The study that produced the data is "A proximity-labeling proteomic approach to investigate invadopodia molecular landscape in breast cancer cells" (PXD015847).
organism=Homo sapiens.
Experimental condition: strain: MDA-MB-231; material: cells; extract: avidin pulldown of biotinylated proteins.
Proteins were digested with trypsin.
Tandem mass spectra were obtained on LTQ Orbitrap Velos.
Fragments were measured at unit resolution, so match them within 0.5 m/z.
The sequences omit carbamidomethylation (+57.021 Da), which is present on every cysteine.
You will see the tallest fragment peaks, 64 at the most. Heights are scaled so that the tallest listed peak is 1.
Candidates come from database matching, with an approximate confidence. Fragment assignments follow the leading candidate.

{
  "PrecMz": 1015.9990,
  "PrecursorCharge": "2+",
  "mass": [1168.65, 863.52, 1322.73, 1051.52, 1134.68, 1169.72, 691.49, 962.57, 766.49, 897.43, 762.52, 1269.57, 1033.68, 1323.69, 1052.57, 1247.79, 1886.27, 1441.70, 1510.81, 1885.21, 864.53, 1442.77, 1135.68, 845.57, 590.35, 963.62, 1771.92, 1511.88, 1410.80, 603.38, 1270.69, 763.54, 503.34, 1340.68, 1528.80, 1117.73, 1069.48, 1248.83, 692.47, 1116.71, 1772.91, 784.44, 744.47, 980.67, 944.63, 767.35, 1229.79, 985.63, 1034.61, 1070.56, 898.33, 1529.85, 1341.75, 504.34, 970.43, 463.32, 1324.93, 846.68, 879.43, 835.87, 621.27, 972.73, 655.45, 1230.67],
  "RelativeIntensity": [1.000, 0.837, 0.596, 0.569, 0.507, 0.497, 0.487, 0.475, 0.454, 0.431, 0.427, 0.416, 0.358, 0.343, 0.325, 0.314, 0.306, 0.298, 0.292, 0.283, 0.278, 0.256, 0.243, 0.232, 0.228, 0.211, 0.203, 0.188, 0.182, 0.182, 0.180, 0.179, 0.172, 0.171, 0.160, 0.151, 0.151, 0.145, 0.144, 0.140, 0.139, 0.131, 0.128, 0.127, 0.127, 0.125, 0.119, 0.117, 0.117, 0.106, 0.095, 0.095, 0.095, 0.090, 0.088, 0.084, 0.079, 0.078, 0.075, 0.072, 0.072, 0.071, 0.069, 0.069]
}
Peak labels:
- 463.32: b4
- 503.34: y4
- 590.35: y5
- 603.38: b6-H2O
- 621.27: b6
- 691.49: y6
- 692.47: y6 iso1
- 744.47: y7-H2O
- 762.52: y7
- 763.54: y7 iso1
- 784.44: b7
- 835.87: y16 2+
- 845.57: y8-H2O
- 846.68: y8-H2O iso1
- 863.52: y8
- 864.53: y8 iso1
- 879.43: b8-H2O
- 897.43: b8
- 898.33: b8 iso1
- 944.63: y9-H2O
- 962.57: y9
- 963.62: y9 iso1
- 1033.68: y10
- 1034.61: y10 iso1
- 1051.52: b10-H2O
- 1052.57: b10-H2O iso1
- 1069.48: b10
- 1070.56: b10 iso1
- 1116.71: y11-H2O
- 1117.73: y11-NH3
- 1134.68: y11
- 1135.68: y11 iso1
- 1168.65: b11
- 1169.72: b11 iso1
- 1229.79: y12-H2O
- 1247.79: y12
- 1248.83: y12 iso1
- 1269.57: b12
- 1270.69: b12 iso1
- 1322.73: b13-H2O
- 1323.69: b13-H2O iso1
- 1340.68: b13
- 1341.75: b13 iso1
- 1410.80: y13
- 1441.70: b14
- 1442.77: b14 iso1
- 1510.81: b15-H2O
- 1511.88: y14
- 1528.80: b15
- 1529.85: b15 iso1
- 1771.92: b17
- 1772.91: b17 iso1
Match: (+27.99)-GEFTGTYITAVTATSNEIK, fairly confident
Modified residues: formylation on the N-terminus
Chemical formula: C89H139N21O33
Theoretical neutral mass: 2029.9844 Da
Share of listed intensity explained: 88%
Backbone bonds with an ion: 14 of 18
Organism: Gallus gallus